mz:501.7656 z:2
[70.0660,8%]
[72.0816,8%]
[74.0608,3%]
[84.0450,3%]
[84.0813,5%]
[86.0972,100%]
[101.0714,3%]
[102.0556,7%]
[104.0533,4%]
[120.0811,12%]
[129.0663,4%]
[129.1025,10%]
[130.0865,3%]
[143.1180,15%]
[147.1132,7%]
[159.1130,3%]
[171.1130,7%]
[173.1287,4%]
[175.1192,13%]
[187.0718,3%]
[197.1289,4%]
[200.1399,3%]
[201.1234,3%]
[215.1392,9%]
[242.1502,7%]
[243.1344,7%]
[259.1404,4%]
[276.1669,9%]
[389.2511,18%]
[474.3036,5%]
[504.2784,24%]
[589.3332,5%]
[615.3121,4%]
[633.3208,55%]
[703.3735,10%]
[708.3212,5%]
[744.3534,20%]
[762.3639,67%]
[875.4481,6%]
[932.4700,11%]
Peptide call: EGINDSIVR (0.90)
Elemental formula: C41H71N13O16
Monoisotopic mass: 1001.5142 Da
From protein: Paraslipin (FUT82_15255, A0A0B7H044)
Position in protein: 135-143
Stretches of unproven order: E1-G2, S6-V8
Annotation:
* 72.0816 = V immonium
* 84.0450 = E-H2O immonium
* 86.0972 = L/I immonium
* 102.0556 = a1
* 175.1192 = y1
* 187.0718 = b2
* 474.3036 = y4
* 589.3332 = y5
* 703.3735 = y6
Apparently also in the isolation window: AGLEEDITR, 2+, precursor 502.26. Ions: b2 129.0663, b3 242.1502, y2 276.1669, y3 389.2511, y4 504.2784, y5 633.3208, y6 762.3639, y7 875.4481, y8 932.4700

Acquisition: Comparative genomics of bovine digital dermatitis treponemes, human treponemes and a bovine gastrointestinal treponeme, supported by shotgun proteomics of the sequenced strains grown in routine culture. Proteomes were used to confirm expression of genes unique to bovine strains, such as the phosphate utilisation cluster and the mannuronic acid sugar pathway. Sample details: organism: Treponema phagedenis; material: cell pellet. Peptides were generated by digestion with trypsin. Acquisition instrument: Q Exactive.